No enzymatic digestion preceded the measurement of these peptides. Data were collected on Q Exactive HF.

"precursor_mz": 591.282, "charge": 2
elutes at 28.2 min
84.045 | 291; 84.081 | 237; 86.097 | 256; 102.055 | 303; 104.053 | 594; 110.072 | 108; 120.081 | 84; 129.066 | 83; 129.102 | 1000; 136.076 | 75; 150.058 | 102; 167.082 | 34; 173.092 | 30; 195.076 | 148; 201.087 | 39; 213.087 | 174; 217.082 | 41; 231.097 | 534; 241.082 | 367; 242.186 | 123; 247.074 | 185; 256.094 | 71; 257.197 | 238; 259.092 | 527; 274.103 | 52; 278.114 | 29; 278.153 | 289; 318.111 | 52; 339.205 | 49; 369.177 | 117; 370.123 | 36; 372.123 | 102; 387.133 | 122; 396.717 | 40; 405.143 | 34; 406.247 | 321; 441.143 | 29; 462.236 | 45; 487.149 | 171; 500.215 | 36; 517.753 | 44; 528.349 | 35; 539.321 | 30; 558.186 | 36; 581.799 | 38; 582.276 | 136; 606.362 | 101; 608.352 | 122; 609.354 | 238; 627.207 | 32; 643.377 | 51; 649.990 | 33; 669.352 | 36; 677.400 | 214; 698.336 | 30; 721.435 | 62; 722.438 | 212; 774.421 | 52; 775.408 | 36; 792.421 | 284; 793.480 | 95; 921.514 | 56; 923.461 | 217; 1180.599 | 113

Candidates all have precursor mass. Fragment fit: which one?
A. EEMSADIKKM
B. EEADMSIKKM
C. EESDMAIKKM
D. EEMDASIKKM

It's D: EEMDASIKKM. The b and y ion matches total 8 for A, 7 for B, 6 for C and 11 for D.

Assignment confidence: secure
Peak annotations: 150.058 y1; 278.153 y2; 406.247 y3; 606.362 y5; 677.400 y6; 339.205 y6^2; 792.421 y7; 396.717 y7^2; 923.461 y8; 462.236 y8^2; 259.092 b2; 774.421 y7-H2O; 775.408 y7-NH3; 517.753 y9-H2O^2; 241.082 b2-H2O; 372.123 b3-H2O; 487.149 b4-H2O; 558.186 b5-H2O; 102.055 a1; 231.097 a2; 582.276 parent-H2O^2; 242.186 IK internal; 247.074 MD internal; 256.094 DAS-H2O internal; 257.197 KK internal; 274.103 DAS internal; 318.111 MDA internal; 405.143 MDAS internal; 84.045 imm(E-H2O); 84.081 imm(K-NH3); 86.097 imm(L/I); 104.053 imm(M)